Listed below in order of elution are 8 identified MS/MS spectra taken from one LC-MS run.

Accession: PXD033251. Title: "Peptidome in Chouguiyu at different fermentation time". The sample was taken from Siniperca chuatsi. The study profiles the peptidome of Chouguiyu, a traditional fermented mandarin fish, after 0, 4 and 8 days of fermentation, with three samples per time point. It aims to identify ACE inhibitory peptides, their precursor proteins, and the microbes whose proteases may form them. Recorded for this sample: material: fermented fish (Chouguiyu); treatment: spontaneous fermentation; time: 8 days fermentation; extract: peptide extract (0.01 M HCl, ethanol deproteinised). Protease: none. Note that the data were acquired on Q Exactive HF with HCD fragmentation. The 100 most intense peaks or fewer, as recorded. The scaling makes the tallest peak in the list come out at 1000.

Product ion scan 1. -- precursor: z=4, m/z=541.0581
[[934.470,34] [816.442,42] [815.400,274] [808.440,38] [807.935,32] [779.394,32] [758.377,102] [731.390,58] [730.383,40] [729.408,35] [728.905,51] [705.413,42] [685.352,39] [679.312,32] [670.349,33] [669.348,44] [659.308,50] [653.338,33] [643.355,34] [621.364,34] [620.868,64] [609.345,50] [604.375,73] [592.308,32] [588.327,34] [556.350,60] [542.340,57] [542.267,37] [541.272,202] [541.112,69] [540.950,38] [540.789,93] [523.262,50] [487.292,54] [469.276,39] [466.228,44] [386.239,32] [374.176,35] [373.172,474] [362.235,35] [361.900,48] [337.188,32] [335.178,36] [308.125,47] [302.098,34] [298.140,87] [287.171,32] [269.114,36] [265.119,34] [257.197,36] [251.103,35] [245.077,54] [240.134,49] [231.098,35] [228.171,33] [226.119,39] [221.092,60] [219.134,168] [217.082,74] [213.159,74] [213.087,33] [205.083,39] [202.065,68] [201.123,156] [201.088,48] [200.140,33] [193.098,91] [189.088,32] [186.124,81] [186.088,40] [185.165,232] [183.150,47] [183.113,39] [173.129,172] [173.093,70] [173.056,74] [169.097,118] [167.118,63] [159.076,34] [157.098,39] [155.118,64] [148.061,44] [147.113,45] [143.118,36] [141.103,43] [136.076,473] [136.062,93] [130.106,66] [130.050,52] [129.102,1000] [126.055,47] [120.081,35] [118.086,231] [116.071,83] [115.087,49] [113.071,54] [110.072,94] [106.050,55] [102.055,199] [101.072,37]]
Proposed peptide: LVKKEGGKATVETDTGKTVTV
Probability: 0.90
Also possible: none
Elemental formula: C93H165N25O33
Labelled peaks: a(2) (185.165) | y(1) (118.086) | immonium E (102.055) | y(2) (219.134) | y(2)-H2O (201.123) | b(2) (213.159) | y(6) (604.375) | b(12)++ (620.868) | b(11)++ (556.350) | b(14)++ (728.905) | y(7) (705.413) | b(16)++ iso1 (808.440) | b(14)++ iso1 (729.408) | b(12)++ iso1 (621.364) | b(5)+++ (200.140) | b(16)++ (807.935)

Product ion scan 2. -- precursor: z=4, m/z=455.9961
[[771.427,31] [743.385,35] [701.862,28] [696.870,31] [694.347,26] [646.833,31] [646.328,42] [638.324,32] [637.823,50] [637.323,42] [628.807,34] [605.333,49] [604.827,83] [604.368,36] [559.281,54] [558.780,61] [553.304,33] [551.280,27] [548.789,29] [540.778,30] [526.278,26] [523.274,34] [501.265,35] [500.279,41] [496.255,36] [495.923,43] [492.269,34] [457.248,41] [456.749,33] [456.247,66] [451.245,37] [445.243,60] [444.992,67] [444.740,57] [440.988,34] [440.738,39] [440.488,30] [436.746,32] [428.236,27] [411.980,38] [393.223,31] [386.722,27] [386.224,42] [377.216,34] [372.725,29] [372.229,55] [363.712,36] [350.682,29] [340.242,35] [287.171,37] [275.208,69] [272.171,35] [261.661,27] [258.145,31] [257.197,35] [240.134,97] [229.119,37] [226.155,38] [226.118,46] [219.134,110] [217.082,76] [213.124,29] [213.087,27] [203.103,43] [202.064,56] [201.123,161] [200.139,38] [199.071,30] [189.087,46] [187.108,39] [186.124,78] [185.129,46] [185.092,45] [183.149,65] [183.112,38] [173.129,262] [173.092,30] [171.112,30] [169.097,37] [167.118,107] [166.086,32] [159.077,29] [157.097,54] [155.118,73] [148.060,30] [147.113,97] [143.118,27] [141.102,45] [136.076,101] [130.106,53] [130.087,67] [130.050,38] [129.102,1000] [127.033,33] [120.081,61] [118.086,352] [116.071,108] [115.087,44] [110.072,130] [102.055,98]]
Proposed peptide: KEGGKATVETDTGKTVTV
Probability: 0.99
Also possible: none
Elemental formula: C76H133N21O30
Labelled peaks: y(1) (118.086) | y(2)-H2O (201.123) | y(2) (219.134) | immonium E (102.055) | b(2)-H2O (240.134) | b(11)++ (558.780) | b(11)++ iso1 (559.281) | b(13)++ (637.823) | b(8)++ (386.224) | b(5) (500.279) | a(3) (287.171) | y(6) (604.368) | b(15)-H2O++ (743.385) | b(10)++ (501.265) | b(8)-H2O++ (377.216) | b(13)-H2O++ (628.807) | b(10)-H2O++ (492.269) | b(6)-H2O (553.304) | b(13)++ iso1 (638.324) | b(2) (258.145) | b(8) (771.427) | b(14)++ (701.862) | b(8)++ iso1 (386.722)

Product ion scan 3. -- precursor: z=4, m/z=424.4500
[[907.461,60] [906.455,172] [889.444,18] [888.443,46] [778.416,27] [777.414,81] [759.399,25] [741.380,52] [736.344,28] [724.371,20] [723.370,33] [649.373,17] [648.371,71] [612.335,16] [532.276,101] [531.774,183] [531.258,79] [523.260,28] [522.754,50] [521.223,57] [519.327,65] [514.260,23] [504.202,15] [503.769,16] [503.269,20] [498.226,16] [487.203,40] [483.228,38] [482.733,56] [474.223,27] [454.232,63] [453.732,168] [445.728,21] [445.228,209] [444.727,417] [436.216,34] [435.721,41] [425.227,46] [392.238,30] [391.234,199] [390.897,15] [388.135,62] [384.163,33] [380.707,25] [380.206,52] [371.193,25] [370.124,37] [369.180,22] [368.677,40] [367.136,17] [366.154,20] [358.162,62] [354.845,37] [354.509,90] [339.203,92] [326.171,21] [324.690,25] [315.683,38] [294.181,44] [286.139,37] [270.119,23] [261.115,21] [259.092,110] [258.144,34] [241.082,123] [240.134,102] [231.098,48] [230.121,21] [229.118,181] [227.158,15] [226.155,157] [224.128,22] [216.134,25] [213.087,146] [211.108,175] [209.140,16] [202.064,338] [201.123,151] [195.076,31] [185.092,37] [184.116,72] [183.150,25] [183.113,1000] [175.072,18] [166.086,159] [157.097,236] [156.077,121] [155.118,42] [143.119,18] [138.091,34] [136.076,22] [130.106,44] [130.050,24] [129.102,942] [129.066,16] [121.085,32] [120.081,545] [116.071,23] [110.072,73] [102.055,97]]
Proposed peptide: VEEEFPDLSKHNNH
Probability: 0.99
Also possible: none
Elemental formula: C73H107N21O26
Labelled peaks: immonium F (120.081) | b(2) (229.118) | b(2)-H2O (211.108) | a(2) (201.123) | y(1) (156.077) | immonium E (102.055) | y(9)+++ (354.509) | y(9)++ (531.258) | immonium H (110.072) | b(3) (358.162) | EEE internal (388.135) | y(4) (521.223) | y(8)++ (482.733) | KHN internal (380.206) | y(6)++ (368.677) | b(4) (487.203) | y(9)+++ iso1 (354.845) | EEE-H2O internal (370.124) | y(3) (384.163) | immonium F iso1 (121.085) | y(6) (736.344) | y(8)-NH3++ (474.223) | y(2) (270.119) | y(6)++ iso1 (369.180) | b(2) iso1 (230.121) | y(4)++ (261.115) | PDL internal (326.171) | y(3)-H2O (366.154) | y(3)-NH3 (367.136)

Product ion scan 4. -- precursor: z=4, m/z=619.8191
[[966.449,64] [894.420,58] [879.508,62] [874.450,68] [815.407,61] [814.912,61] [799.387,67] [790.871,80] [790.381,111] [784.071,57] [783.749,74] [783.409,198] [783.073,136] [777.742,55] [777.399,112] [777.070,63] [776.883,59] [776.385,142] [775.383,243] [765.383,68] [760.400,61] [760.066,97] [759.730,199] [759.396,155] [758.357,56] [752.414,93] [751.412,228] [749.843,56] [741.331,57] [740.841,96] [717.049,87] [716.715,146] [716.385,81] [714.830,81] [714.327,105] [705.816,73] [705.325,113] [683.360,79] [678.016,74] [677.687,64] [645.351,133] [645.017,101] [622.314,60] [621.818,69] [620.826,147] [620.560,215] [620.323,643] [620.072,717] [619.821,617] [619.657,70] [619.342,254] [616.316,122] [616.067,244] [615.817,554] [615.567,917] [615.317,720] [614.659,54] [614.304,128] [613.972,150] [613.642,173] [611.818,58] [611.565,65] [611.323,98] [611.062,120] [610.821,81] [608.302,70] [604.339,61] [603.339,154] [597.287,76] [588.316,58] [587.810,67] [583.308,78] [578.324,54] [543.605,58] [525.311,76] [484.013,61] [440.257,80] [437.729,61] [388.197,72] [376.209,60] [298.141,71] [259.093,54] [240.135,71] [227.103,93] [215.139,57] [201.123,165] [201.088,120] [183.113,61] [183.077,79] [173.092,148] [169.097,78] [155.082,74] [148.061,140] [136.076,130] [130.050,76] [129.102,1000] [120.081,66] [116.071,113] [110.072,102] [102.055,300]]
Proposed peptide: EAEVDAEQRRGADAVKGVRKYE
Probability: 0.99
Also possible: none
Elemental formula: C103H170N34O37
Labelled peaks: precursor-NH3++++ (615.567) | precursor-H2O++++ (615.317) | precursor++++ iso1 (620.072) | precursor++++ iso2 (620.323) | precursor++++ (619.821) | precursor-NH3++++ iso1 (615.817) | a(1) (102.055) | precursor-NH3++++ iso2 (616.067) | y(6) (751.412) | y(20)+++ iso1 (759.730) | y(21)+++ iso1 (783.409) | y(20)+++ (759.396) | a(2) (173.092) | y(19)+++ iso1 (716.715) | y(1) (148.061) | y(21)+++ (783.073) | y(17)+++ iso1 (645.351) | immonium Y (136.076) | precursor-NH3++++ iso3 (616.316) | b(2) (201.088) | b(13)-H2O++ (705.325) | b(21)+++ iso1 (777.399) | b(15)-H2O++ (790.381) | b(13)++ (714.327) | y(17)+++ (645.017) | y(20)+++ iso2 (760.066) | b(14)-H2O++ (740.841) | y(6) iso1 (752.414) | y(19)+++ iso2 (717.049) | b(13)++ iso1 (714.830) | y(19)+++ (716.385) | y(7)++ (440.257) | b(15)-NH3++ (790.871) | b(2)-H2O (183.077) | y(18)+++ (683.360) | y(1)-H2O (130.050) | y(9)++ (525.311) | y(21)+++ iso2 (783.749) | b(13)-NH3++ (705.816) | b(15)++ (799.387) | b(21)+++ (777.070) | y(7) (879.508) | y(20)+++ iso3 (760.400) | y(6)++ (376.209) | b(14)-NH3++ (741.331) | b(14)++ (749.843) | y(15)+++ (578.324)

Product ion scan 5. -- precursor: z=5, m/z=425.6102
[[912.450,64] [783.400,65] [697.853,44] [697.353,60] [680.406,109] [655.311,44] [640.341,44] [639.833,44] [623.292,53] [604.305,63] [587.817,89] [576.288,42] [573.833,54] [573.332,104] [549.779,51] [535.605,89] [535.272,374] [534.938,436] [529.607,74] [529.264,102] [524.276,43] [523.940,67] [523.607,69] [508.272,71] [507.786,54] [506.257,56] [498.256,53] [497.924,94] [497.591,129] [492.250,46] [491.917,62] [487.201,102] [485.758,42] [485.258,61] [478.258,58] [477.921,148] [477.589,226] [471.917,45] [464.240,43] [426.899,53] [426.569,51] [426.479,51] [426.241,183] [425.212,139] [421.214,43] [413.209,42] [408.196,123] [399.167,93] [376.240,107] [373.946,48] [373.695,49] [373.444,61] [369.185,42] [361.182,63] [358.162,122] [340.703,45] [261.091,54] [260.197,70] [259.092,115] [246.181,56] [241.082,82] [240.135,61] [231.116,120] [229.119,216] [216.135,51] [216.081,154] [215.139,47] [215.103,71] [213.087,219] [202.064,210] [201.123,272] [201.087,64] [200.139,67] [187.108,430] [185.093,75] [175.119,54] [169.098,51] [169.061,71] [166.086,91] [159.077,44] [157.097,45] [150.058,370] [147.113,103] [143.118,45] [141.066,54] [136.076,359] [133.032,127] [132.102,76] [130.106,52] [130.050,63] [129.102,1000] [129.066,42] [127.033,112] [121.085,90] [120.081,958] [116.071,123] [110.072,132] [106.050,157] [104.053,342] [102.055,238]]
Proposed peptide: VEEEFPDLSKHNNHMAKV
Probability: 0.99
Also possible: none
Elemental formula: C92H142N26O30S
Labelled peaks: immonium F (120.081) | immonium M (104.053) | a(2) (201.123) | immonium E (102.055) | b(2) (229.119) | immonium H (110.072) | y(13)+++ (497.591) | b(3) (358.162) | b(4) (487.201) | y(13)+++ iso1 (497.924) | immonium F iso1 (121.085) | y(12)++ (697.353) | y(2) (246.181) | y(13)+++ iso2 (498.256) | y(12)++ iso1 (697.853) | y(11)++ (639.833)

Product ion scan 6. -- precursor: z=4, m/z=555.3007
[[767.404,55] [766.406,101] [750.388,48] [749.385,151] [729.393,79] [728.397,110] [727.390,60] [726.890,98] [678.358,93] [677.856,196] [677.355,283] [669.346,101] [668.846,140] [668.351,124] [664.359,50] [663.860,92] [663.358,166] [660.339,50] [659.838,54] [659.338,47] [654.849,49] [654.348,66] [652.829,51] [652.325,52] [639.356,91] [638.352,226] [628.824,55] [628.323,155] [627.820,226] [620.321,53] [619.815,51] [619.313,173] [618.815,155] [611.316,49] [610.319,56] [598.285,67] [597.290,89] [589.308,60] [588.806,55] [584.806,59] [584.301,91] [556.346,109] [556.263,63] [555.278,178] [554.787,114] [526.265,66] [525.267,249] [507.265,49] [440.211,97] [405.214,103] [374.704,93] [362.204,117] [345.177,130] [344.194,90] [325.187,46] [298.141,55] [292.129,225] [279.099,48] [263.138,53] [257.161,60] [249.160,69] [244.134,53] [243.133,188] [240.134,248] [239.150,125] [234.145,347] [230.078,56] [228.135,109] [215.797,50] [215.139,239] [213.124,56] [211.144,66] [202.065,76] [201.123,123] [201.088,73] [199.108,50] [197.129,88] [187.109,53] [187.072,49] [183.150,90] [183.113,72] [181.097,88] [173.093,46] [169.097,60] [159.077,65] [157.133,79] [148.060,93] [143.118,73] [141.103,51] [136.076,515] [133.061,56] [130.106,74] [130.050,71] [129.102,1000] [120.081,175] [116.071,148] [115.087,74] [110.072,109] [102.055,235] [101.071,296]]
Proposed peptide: LEKNKDPLNDSVVQLYQKS
Probability: 0.99
Also possible: none
Elemental formula: C97H160N26O33
Labelled peaks: immonium Y (136.076) | y(2) (234.145) | immonium Q (101.071) | b(12)++ (677.355) | y(4) (525.267) | a(2) (215.139) | immonium E (102.055) | b(11)++ (627.820) | y(5) (638.352) | YQ internal (292.129) | b(12)++ iso1 (677.856) | b(2) (243.133) | b(11)-NH3++ (619.313) | b(11)-H2O++ (618.815) | b(11)++ iso1 (628.323) | y(6)-NH3 (749.385) | b(12)-NH3++ (668.846) | y(3)-NH3 (345.177) | b(12)-H2O++ (668.351) | y(3) (362.204) | b(6) (728.397) | LN internal (228.135) | QLY internal (405.214) | b(12)-NH3++ iso1 (669.346) | y(6) (766.406) | b(13)++ (726.890) | DPLN internal (440.211) | b(12)++ iso2 (678.358) | y(6)-H2O++ (374.704) | b(10)++ (584.301) | y(5) iso1 (639.356) | y(3)-H2O (344.194) | PL-CO internal (183.150) | PL internal (211.144) | y(4) iso1 (526.265) | SV-H2O internal (169.097) | QK internal (257.161) | b(13)++ iso1 (727.390) | b(10)++ iso1 (584.806) | ND internal (230.078) | b(11)++ iso2 (628.824) | y(6) iso1 (767.404) | SV internal (187.109) | b(11)-NH3++ iso2 (620.321) | y(4)++ (263.138) | b(2) iso1 (244.134) | b(11)-NH3++ iso1 (619.815) | y(6)-NH3 iso1 (750.388) | y(3)-NH3++ (173.093) | PLN internal (325.187)

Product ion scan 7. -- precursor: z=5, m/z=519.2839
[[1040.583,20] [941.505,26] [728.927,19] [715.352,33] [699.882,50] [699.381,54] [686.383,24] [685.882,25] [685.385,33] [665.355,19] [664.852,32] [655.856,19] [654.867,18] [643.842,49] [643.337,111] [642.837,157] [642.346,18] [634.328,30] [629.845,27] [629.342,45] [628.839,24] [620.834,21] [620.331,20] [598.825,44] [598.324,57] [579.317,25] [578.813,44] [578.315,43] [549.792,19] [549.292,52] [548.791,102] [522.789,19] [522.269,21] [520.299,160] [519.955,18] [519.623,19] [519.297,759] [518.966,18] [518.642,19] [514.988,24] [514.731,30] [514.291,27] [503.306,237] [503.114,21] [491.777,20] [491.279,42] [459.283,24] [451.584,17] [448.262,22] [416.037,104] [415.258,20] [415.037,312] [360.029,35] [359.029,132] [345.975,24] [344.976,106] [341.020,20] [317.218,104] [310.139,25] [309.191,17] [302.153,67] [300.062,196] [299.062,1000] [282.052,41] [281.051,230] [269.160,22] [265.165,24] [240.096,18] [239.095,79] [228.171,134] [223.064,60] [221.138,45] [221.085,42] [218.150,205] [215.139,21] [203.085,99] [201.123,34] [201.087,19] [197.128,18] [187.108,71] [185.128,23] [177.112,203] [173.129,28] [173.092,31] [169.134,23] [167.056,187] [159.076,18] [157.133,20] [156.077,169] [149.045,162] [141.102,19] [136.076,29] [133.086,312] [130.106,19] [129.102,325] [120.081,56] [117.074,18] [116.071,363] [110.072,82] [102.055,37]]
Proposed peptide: TERGRKVAEQELVDASERVGLLH
Probability: 0.90
Also possible: none
Elemental formula: C109H186N36O37
Labelled peaks: y(1) (156.077) | b(11)++ (642.837) | b(11)++ iso1 (643.337) | y(10)++ (548.791) | immonium H (110.072) | y(11)++ (598.324) | b(12)++ (699.381) | y(10)++ iso1 (549.292) | b(12)++ iso1 (699.882) | b(11)++ iso2 (643.842) | y(11)++ iso1 (598.825) | b(10)++ iso1 (578.813) | b(10)++ (578.315) | y(9)++ (491.279) | immonium E (102.055) | b(11)-NH3++ (634.328) | b(9)++ (514.291) | b(10)++ iso2 (579.317) | y(2) (269.160) | y(9)++ iso1 (491.777) | y(10)++ iso2 (549.792) | y(12)++ (654.867)

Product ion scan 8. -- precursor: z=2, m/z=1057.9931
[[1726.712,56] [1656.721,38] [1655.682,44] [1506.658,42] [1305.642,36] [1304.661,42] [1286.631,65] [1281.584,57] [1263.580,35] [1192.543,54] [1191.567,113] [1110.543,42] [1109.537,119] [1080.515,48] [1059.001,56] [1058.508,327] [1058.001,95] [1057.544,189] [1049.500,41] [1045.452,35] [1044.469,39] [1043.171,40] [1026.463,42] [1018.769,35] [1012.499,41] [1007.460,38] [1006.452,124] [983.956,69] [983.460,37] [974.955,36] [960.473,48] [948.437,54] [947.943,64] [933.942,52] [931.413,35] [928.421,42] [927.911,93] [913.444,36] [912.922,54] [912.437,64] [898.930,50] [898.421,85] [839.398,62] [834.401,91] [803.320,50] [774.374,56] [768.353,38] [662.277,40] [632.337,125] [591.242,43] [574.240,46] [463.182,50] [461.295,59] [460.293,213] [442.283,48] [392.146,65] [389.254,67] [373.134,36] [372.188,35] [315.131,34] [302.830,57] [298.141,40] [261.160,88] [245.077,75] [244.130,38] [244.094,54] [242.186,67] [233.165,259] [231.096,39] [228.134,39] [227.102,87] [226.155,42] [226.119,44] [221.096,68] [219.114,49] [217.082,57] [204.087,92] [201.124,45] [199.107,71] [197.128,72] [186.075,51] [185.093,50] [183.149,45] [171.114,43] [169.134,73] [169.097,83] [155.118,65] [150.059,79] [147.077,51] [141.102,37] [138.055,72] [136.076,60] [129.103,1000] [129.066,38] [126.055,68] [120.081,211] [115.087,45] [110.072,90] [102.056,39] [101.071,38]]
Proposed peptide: FLKAGDSDGDGKIGADEFAAM
Probability: 0.99
Also possible: none
Elemental formula: C91H139N23O33S
Labelled peaks: a(2) (233.165) | b(4) (460.293) | immonium F (120.081) | b(6) (632.337) | b(10) (1006.452) | y(11) (1109.537) | b(12) (1191.567) | y(19)++ (927.911) | b(8) (834.401) | b(2) (261.160) | y(1) (150.059) | b(20)++ iso1 (983.956) | y(2) (221.096) | b(3) (389.254) | DEF internal (392.146) | b(13)-H2O (1286.631) | b(19)++ (947.943) | b(18)++ (912.437) | b(4) iso1 (461.295) | y(13) (1281.584) | b(16)++ (774.374) | y(18) (1726.712) | AGD internal (244.094) | b(19)++ iso1 (948.437) | ADEF internal (463.182) | b(4)-H2O (442.283) | y(17) (1655.682) | y(19)++ iso1 (928.421) | y(11) iso1 (1110.543) | b(13) (1304.661) | immonium E (102.056) | b(10) iso1 (1007.460) | b(20)++ (983.460) | GADE internal (373.134) | b(11)-H2O (1045.452) | KAGD internal (372.188) | y(13)-H2O (1263.580)